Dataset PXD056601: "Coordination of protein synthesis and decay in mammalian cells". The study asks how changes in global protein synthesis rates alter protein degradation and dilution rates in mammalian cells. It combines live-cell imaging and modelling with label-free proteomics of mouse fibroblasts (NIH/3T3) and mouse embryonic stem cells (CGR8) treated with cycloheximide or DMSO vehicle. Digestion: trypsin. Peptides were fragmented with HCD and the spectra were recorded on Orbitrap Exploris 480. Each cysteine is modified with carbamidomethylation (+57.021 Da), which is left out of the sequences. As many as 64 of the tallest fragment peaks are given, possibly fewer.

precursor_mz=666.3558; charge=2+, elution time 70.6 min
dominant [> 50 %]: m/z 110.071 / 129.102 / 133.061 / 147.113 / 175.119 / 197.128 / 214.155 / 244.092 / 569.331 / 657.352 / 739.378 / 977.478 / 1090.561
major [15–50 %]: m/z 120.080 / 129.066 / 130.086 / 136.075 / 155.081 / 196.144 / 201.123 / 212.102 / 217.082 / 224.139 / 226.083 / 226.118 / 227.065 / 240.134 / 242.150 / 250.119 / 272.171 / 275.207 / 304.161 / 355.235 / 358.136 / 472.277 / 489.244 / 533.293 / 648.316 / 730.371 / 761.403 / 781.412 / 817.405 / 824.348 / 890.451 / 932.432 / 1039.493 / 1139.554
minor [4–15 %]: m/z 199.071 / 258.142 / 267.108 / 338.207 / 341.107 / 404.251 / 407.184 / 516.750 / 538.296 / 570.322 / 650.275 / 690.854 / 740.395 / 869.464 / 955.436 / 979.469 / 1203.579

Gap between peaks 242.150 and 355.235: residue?
Delta = 113.085; match: leucine or isoleucine (L/I) (residue mass 113.084).

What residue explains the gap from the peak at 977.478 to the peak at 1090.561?
Observed difference: 113.083. Matching residue: leucine or isoleucine (L/I). Residue mass: 113.084.

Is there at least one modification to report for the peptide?
Modifications to report: none.

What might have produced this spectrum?
QLLSELDEEKK
Probability: 0.99

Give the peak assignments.
y1 +K = 147.113 | y2 +K = 275.207 | y3 +E = 404.251 | y4 +E = 533.293 | y5 +D = 648.316 | y6 +L = 761.403 | y7 +E = 890.451 | y8 +S = 977.478 | y8^2+ = 489.244 | y9 +L = 1090.561 | b2 +QL = 242.150 | b3 +L = 355.235 | y1-18 = 129.102 | y1-17 = 130.086 | b2-18 = 224.139 | b3-17 = 338.207 | b7-18 = 781.412 | b9-18 = 1039.493 | a2 = 214.155 | parent-18^2+ = 657.352

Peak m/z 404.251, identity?
That peak, m/z 404.251, is y3: the last 3 residues (EKK), charge 1+.